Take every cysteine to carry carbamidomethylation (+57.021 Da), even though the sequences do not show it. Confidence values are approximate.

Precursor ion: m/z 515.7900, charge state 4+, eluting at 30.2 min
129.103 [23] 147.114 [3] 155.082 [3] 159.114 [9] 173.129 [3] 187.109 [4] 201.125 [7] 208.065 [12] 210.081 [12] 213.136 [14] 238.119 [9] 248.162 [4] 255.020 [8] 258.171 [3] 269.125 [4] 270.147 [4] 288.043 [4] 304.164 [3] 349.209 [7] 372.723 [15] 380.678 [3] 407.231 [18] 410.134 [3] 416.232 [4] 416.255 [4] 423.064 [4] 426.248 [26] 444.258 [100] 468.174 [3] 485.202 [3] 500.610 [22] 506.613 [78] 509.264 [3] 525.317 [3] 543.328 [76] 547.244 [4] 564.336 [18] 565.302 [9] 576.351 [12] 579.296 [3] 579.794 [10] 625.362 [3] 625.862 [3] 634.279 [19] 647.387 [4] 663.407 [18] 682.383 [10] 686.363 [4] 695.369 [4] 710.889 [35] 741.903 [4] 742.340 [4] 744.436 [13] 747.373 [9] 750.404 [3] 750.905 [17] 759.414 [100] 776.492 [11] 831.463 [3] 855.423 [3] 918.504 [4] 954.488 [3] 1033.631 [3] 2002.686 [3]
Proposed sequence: RISSVPGNSEEKLVSKTTK
Estimated confidence: secure, 99%
Calculated monoisotopic mass: 2059.1273 Da
Taxon: Homo sapiens
Measured neutral mass: 2059.131 Da
Annotated peaks: 759.414 y14^2+ | 444.258 b4 | 506.613 y14^3+ | 543.328 b5 | 710.889 y13^2+ | 426.248 b4-H2O | 129.103 y1-H2O | 663.407 y6 | 564.336 y5 | 750.905 y14-NH3^2+ | 776.492 y7 | 682.383 y12^2+ | 159.114 internal-SV-CO | 201.125 internal-IS | 349.209 y3 | 416.255 internal-VSKT | 269.125 internal-PGN | 248.162 y2 | 187.109 internal-SV | 625.862 y11^2+ isotope | 750.404 y14-H2O^2+ | 625.362 y11^2+ | 173.129 internal-IS-CO | 147.114 y1 | 155.082 internal-PG | 485.202 internal-PGNSE | 525.317 b5-H2O | 1033.631 y9

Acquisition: The sample was taken from Homo sapiens. The fragments were produced by HCD.